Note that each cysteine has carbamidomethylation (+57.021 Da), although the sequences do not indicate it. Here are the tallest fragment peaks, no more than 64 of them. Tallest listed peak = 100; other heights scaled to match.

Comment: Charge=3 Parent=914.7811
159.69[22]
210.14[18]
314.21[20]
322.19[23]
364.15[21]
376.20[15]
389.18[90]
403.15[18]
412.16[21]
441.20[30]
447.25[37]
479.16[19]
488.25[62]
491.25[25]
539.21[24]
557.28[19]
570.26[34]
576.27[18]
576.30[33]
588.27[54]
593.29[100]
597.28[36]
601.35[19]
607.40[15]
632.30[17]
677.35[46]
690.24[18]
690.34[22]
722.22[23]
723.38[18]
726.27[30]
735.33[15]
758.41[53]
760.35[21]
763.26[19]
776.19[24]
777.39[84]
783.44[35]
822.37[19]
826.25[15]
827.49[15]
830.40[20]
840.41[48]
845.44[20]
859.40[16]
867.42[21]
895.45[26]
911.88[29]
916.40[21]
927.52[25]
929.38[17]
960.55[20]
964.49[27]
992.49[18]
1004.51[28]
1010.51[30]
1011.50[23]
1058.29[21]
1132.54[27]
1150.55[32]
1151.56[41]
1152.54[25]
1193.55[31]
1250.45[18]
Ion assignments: y(6)+ at 576.30 | y(7)+ +T at 677.35 | y(8)+ +Y at 840.41 | y(10)+ +GL at 1010.51 | y(20)++ at 1004.51 | b(5)+ at 588.27 | b(6)+ +F at 735.33 | b(7)+ +S at 822.37 | b(11)+ at 1193.55 | b(11)++ at 597.28 | y(10)-H2O+ at 992.49 | y(17)-NH3++ at 895.45 | b(5)-H2O+ at 570.26 | int(FSE) at 364.15
Best hit: (pyro)-QIFSEFSGGTRPVDEVGLYTGTGDVK
Estimated confidence: fairly high, 90%
Alternatives: n/a
Mods: cyclisation to pyroglutamate on the N-terminus
Elemental formula: C122H184N30O42
Precursor error: +1.1 ppm
Matched intensity: 24%
Neutral mass: 2741.321 Da
Residues the ladder does not order: Q1-E5, G8-R11, P12-V16, G17-L18, G21-K26

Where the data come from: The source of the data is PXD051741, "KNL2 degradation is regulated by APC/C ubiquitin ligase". The origin of the sample is Arabidopsis thaliana. Recorded for this sample: extract: IgG bead affinity purification, in-gel tryptic digest. The protease here was trypsin. The spectra were recorded on maXis.